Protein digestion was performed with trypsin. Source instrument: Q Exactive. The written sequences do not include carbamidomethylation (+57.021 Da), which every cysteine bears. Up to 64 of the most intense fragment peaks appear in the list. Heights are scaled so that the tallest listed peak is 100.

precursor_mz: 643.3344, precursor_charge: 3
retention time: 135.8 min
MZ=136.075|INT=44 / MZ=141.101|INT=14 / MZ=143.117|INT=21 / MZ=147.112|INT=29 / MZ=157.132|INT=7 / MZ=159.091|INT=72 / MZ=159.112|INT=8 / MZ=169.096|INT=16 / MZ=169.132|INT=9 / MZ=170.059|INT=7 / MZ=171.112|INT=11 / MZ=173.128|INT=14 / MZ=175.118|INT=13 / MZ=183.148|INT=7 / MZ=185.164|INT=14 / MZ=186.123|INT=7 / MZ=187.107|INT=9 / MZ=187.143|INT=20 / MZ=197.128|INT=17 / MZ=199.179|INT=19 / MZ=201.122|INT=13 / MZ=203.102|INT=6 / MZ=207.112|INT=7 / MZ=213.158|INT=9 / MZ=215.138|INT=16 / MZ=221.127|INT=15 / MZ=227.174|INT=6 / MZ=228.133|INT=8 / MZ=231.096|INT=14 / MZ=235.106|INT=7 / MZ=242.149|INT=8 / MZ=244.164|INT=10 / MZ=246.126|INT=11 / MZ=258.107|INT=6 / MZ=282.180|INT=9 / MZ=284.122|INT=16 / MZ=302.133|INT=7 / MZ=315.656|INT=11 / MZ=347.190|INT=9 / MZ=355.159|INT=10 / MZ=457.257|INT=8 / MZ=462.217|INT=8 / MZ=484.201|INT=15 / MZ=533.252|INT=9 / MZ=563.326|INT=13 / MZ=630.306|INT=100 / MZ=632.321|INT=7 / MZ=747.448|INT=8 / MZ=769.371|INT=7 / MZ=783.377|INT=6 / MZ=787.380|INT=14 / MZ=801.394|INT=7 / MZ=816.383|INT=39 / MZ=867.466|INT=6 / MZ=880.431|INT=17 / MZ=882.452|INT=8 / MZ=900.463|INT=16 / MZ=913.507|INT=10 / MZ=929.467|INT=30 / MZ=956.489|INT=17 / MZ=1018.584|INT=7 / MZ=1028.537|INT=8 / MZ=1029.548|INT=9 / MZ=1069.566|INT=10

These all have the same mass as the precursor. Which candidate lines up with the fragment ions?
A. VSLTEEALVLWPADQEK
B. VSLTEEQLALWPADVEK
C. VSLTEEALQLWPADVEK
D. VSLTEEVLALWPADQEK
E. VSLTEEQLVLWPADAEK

VSLTEEQLVLWPADAEK, option E.

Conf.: 0.90
Fragment assignments:
630.306	y6
159.091	immonium W
816.383	y7
929.467	y8
147.112	y1
187.143	internal LT-CO
197.128	internal LT-H2O
169.096	b2-H2O
215.138	internal LT
900.463	b8
284.122	internal PAD
484.201	internal PADAE
185.164	internal LV-CO
173.128	internal SL-CO
787.380	b7
231.096	internal TE
201.122	internal SL
315.656	y6++
355.159	internal PADA
533.252	y5
213.158	internal LV
1029.548	y9 isotope
187.107	b2
282.180	b3-H2O
347.190	y3
159.112	a2
1028.537	y9
242.149	internal QL
882.452	b8-H2O
462.217	y4
769.371	b7-H2O
203.102	internal TE-CO
258.107	internal EQ